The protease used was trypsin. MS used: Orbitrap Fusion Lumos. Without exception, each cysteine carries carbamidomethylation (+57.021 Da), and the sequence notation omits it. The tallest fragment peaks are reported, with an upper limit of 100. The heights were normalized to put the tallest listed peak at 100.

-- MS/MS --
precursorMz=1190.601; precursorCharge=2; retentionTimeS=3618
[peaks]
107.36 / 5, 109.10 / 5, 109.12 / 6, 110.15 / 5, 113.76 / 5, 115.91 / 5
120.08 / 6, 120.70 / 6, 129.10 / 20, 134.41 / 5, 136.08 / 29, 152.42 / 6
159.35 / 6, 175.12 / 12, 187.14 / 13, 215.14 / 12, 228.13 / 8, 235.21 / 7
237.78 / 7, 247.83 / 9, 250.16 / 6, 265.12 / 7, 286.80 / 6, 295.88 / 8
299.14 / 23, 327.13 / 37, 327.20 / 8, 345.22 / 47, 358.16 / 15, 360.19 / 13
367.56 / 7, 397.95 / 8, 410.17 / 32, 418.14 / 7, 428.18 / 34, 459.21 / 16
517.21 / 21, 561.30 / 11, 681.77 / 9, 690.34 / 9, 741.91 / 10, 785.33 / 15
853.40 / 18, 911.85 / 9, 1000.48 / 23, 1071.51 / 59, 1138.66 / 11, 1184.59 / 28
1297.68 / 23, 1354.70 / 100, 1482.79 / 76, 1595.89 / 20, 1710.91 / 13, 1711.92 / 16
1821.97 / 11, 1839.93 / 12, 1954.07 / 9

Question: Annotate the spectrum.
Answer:
m/z 175.12: y1
m/z 345.22: y3
m/z 561.30: y5
m/z 690.34: y6
m/z 853.40: y7
m/z 1000.48: y8
m/z 1071.51: y9
m/z 1184.59: y10
m/z 1297.68: y11
m/z 1354.70: y12
m/z 1482.79: y13
m/z 741.91: y13(2+)
m/z 1595.89: y14
m/z 1710.91: y15
m/z 327.13: b2
m/z 428.18: b3
m/z 785.33: b6
m/z 410.17: b3-18
m/z 299.14: a2
m/z 187.14: int(TL-28)
m/z 215.14: int(TL)
m/z 265.12: int(YT)
m/z 358.16: int(LED)
m/z 459.21: int(TLED)
m/z 120.08: imm F
m/z 136.08: imm Y
m/z 1711.92: y15 isotope

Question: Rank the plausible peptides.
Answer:
* YYTLEDIKGLIAFYETDLGR	99%

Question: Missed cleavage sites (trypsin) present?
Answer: 1; cleavage was missed after K8.

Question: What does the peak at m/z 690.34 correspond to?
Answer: m/z 690.34 is y6: the last 6 residues (ETDLGR), charge 1+.

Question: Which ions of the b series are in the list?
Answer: b2, b3 and b6.

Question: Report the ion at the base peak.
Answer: You are looking at y12 at m/z 1354.70, which corresponds to the last 12 residues (GLIAFYETDLGR), charge 1+.